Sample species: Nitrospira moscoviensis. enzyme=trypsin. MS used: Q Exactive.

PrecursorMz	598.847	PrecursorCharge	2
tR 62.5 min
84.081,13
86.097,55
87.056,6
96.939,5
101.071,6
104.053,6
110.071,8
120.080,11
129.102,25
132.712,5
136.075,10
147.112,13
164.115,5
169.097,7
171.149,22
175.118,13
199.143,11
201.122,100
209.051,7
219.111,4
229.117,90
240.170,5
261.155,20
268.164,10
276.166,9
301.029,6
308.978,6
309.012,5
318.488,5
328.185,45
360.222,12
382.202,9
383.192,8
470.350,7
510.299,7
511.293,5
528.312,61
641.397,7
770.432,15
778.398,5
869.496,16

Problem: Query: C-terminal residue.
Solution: Lysine, written K.

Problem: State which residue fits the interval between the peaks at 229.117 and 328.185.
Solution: The step is 99.068; valine (V) has residue mass 99.068 and matches it.

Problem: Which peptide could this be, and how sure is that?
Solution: DIVVEIPAVNK 0.99

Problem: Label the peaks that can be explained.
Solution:
- 201.122: a2
- 229.117: b2
- 528.312: y5
- 86.097: Imm-L/I
- 328.185: b3
- 129.102: y1-H2O
- 171.149: internal-VV-CO
- 261.155: y2
- 770.432: y7
- 84.081: Imm-K-NH3
- 147.112: y1
- 360.222: y3
- 199.143: internal-VV
- 268.164: internal-PAV
- 169.097: internal-PA
- 641.397: y6
- 87.056: Imm-N